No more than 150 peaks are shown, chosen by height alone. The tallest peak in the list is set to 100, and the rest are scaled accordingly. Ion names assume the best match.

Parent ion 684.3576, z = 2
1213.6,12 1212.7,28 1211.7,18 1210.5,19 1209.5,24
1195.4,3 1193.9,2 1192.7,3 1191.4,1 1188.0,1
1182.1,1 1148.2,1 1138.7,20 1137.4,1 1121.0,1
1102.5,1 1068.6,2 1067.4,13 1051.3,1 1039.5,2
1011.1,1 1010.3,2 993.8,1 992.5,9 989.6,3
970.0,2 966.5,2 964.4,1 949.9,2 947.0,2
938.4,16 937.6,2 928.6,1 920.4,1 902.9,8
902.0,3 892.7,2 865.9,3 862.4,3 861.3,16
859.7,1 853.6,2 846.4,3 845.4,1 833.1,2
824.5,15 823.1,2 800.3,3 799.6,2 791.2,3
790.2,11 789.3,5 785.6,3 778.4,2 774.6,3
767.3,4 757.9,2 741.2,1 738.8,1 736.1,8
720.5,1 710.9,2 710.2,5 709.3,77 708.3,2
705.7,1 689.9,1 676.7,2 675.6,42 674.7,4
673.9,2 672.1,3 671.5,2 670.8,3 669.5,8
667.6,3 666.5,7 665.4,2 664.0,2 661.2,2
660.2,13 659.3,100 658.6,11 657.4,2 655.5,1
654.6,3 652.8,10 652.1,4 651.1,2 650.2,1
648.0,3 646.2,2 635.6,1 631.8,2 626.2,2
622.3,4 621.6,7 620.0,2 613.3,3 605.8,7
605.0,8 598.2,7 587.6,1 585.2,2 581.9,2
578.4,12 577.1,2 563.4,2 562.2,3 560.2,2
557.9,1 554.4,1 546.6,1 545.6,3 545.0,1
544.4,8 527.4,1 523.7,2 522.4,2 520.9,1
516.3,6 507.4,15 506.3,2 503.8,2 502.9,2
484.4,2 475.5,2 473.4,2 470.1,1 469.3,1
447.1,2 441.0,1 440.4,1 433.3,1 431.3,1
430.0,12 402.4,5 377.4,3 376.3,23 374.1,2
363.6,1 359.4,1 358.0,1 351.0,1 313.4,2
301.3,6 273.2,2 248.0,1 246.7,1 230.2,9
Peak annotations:
a1	273.2
b1	301.3
y1	376.3
y1 isotope	377.4
b2	430.0
y2	507.4
a3	516.3
b3	544.4
y3	578.4
b4	659.3
b4 isotope	660.2
precursor-H2O(2+)	675.6
y4	709.3
y4 isotope	710.2
b5	790.2
b5 isotope	791.2
y5	824.5
b6	861.3
b6 isotope	862.4
y6	938.4
b7	992.5
y7	1067.4
Candidate: (tmt)-AENDMAMK(tmt)
Estimated probability: 0.99
Modifications: a TMT 6/10/11-plex tag on the N-terminus and a TMT 6/10/11-plex tag on K8; Molecular formula: C51[13C]8H100N12[15N]2O18S2; Bond coverage: 7 of 7; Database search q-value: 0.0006

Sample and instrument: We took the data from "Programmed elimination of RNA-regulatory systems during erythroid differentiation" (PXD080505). The study's record names Homo sapiens and Mus musculus. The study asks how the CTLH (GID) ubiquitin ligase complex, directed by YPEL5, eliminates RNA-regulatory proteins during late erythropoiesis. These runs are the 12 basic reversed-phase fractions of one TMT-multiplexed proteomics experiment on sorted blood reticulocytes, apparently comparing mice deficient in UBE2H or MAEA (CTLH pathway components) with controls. Recorded for this sample: material: sorted blood reticulocytes; method: TMT multiplexed, SPS-MS3 with FAIMS; fraction: BPRP fraction 10. The digestion used trypsin. The data were collected using CID fragmentation. MS2 resolution: low (0.5 m/z tolerance).